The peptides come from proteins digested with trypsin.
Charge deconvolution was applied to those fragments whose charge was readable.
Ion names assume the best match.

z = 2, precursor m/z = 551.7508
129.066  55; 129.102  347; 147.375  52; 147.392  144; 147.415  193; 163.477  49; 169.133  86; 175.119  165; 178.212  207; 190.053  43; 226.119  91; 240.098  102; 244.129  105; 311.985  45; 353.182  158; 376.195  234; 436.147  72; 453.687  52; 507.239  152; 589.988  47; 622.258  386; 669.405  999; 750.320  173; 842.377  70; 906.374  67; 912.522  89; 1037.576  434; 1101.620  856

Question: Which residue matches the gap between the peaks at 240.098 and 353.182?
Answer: With a residue mass of 113.084, leucine or isoleucine (L/I) matches the gap of 113.084.

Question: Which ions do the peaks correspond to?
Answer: 175.12 y1, 240.10 b2, 353.18 b3, 376.20 y4, 507.24 y5, 622.26 y6, 750.32 y7

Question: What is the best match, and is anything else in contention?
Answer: [Gln->pyro-Glu]-QQLQDMGGSR (near certain)